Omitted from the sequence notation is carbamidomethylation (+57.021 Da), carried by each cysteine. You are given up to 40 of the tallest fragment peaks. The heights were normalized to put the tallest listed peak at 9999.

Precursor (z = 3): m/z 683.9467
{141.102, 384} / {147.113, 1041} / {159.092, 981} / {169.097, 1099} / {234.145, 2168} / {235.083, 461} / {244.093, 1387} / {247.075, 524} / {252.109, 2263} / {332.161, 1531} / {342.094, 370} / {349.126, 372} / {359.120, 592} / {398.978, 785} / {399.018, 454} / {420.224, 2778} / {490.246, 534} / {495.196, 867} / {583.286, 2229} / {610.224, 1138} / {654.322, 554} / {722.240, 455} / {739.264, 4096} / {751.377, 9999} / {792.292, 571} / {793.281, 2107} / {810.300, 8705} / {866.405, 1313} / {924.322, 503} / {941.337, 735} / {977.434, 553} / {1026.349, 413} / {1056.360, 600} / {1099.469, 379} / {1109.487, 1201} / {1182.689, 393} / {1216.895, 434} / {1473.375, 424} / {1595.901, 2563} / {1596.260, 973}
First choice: NHNEDEAMDQDPAYWSK (99%)
Mods: none
Chemical formula: C86H120N24O33S
Calculated monoisotopic mass: 2048.8170 Da
Share of listed intensity explained: 87%
Backbone bonds with an ion: 14 of 16
Protein's organism: Schistosoma mansoni
Precursor neutral mass: 2048.818 Da
Fragment ions:
- y6, 751.377
- b7, 810.300
- b6, 739.264
- y3, 420.224
- b2, 252.109
- y4, 583.286
- y2, 234.145
- b7-NH3, 793.281
- PAY internal, 332.161
- NE internal, 244.093
- y7, 866.405
- y9, 1109.487
- b5, 610.224
- PA internal, 169.097
- y1, 147.113
- immonium W, 159.092
- b4, 495.196
- b8, 941.337
- b9, 1056.360
- NED internal, 359.120
- b7-H2O, 792.292
- y5, 654.322
- y8-NH3, 977.434
- MD internal, 247.075
- b8-NH3, 924.322
- b2-NH3, 235.083
- b6-NH3, 722.240
- PA-CO internal, 141.102
- b3-NH3, 349.126

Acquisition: The biological source of the sample is Schistosoma mansoni. Experimental condition: material: esophageal fragment; time: adult, 45 days after mouse infection. Digestion of the proteins employed trypsin.